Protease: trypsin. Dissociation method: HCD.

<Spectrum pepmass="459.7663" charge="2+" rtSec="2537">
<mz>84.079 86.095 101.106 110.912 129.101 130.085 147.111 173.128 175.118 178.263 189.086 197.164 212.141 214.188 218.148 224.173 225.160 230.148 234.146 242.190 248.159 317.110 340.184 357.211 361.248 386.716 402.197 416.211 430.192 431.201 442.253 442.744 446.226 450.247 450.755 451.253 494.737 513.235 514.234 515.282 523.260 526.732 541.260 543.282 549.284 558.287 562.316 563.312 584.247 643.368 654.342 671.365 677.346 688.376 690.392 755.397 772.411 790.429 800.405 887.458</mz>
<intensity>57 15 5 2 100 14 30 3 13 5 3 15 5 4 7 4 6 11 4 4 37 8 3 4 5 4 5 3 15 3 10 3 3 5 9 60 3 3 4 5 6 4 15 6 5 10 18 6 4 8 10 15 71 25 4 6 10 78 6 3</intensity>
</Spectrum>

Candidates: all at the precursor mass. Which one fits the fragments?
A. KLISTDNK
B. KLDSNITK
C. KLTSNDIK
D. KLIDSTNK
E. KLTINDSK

B (KLDSNITK). The counts of b and y ions that match are 6 for A, 12 for B, 6 for C, 6 for D and 7 for E.

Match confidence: high
Explained peaks:
- y1, 147.111
- y2, 248.159
- y3, 361.248
- y5, 562.316
- y6, 677.346
- y7, 790.429
- b2, 242.190
- b3, 357.211
- b5, 558.287
- b6, 671.365
- b7, 772.411
- b7++, 386.716
- y1-H2O, 129.101
- y1-NH3, 130.085
- y2-H2O, 230.148
- b2-H2O, 224.173
- b2-NH3, 225.160
- b3-NH3, 340.184
- b5-NH3, 541.260
- b6-NH3, 654.342
- b7-NH3, 755.397
- a1, 101.106
- a2, 214.188
- p-H2O++, 450.755
- p-NH3++, 451.253
- DSN internal, 317.110
- SNIT internal, 416.211
- LDSN internal, 430.192
- imm K-NH3, 84.079
- imm L/I, 86.095